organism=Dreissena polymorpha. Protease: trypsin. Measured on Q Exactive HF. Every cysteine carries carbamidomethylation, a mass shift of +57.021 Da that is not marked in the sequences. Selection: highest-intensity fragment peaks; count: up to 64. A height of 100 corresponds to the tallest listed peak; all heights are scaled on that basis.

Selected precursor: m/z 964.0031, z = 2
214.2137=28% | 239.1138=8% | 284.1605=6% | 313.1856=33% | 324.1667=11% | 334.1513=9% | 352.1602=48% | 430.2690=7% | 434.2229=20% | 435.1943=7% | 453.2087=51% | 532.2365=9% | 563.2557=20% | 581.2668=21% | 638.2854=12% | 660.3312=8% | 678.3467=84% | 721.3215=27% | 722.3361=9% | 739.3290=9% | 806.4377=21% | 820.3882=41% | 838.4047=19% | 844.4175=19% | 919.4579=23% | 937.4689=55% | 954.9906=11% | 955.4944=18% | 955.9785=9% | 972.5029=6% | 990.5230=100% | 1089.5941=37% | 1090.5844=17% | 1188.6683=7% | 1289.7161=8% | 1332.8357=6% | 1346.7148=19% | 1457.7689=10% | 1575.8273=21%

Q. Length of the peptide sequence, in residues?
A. A total of 18 residues.

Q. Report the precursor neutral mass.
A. Evaluating 2 × (m/z − 1.00728) gives 1925.992 Da.

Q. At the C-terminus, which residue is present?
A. Lysine (K)

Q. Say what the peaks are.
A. {"990.5230": "y9", "678.3467": "y6", "937.4689": "b9", "453.2087": "b4", "352.1602": "b3", "820.3882": "b8-H2O", "1089.5941": "y10", "313.1856": "int PSK", "721.3215": "b7-H2O", "919.4579": "b9-H2O", "806.4377": "y7", "581.2668": "b5", "1575.8273": "y15", "563.2557": "b5-H2O", "434.2229": "y4", "1346.7148": "b13", "838.4047": "b8", "955.4944": "p-NH3++", "638.2854": "b6", "324.1667": "a3", "954.9906": "p-H2O++", "1457.7689": "y14-NH3", "532.2365": "int PFSAE", "739.3290": "b7", "334.1513": "b3-H2O", "660.3312": "y6-H2O", "1289.7161": "y12", "239.1138": "int TH", "1188.6683": "y11", "435.1943": "b4-H2O", "972.5029": "y9-H2O", "284.1605": "int VPS"}

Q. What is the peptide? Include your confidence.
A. (ac)-ATHTQGTVVPSKPFSAEK (prob. 99%)

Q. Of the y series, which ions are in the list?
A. y4, y6, y7, y9, y10, y11, y12 and y15.

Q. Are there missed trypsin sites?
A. It has none.

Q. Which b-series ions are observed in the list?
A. b3, b4, b5, b6, b7, b8, b9 and b13.

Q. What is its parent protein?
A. Annexin (DPMN_098065, A0A9D4R6A9), residues 11 to 28; number of other genes with the same peptide: 1.